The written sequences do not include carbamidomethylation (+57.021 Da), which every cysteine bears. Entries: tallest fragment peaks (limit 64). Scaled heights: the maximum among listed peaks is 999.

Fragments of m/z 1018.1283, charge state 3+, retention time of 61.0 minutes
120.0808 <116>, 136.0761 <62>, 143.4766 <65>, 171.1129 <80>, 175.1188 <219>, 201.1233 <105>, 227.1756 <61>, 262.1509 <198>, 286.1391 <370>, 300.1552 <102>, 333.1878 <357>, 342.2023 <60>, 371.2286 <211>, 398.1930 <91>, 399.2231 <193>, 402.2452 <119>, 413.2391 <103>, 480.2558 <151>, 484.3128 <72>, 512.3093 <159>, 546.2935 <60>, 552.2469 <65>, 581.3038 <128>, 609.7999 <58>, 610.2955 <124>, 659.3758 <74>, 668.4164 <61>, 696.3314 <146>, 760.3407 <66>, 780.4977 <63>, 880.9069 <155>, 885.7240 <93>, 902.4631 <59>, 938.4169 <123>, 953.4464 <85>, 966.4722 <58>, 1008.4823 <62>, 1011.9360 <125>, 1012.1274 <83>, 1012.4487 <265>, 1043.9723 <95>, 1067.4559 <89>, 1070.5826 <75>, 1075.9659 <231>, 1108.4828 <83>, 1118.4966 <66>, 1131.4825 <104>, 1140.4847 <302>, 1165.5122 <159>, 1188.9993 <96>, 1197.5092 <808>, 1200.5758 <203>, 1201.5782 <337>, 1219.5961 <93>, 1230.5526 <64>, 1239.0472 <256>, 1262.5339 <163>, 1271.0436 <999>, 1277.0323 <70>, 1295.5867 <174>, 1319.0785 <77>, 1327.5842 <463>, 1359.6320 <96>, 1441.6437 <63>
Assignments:
- immonium F, 120.0808
- b2+, 171.1129
- y1+, 175.1188
- int(IL), 227.1756
- b3+, 286.1391
- int(ADI), 300.1552
- int(DIL), 342.2023
- a4+, 371.2286
- b4+, 399.2231
- y3+, 402.2452
- int(ADIL), 413.2391
- a5+, 484.3128
- b5+, 512.3093
- b6+, 659.3758
- y14++, 880.9069
- b8+, 902.4631
- y15++, 938.4169
- y16++, 1011.9360
- precursor-H2O+++, 1012.1274
- precursor-NH3+++, 1012.4487
- y17-CH4SO++, 1043.9723
- y17-NH3++, 1067.4559
- y17++, 1075.9659
- y18-CH4SO++, 1108.4828
- y18++, 1140.4847
- y19-CH4SO++, 1165.5122
- y19-NH3++, 1188.9993
- y19++, 1197.5092
- y20-CH4SO++, 1239.0472
- y20-NH3++, 1262.5339
- y20++, 1271.0436
- y21-CH4SO++, 1295.5867
- y21-NH3++, 1319.0785
- y21++, 1327.5842
- y23++, 1441.6437
Interpretation: VADILFNEQM(ox)DETEVEERNEQDVQR
Certainty: near certain, 99%
Error: -3.2 ppm | Backbone bonds with an ion: 12 of 24 | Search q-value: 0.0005 | Source protein: Condensin complex subunit dpy-26 (dpy-26, G5EGE9) | Protein positions: 685-709 | Residues whose order the peaks leave open: V1-A2, E12-D22, V23-Q24

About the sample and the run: Sample organism: Caenorhabditis elegans. Sample details: treatment: BS3 cross-linking; dose: 0.5 mM BS3; extract: in-gel trypsin digest of cross-linked bands. Proteins were subjected to digestion with trypsin. The spectra were recorded on Orbitrap Ascend.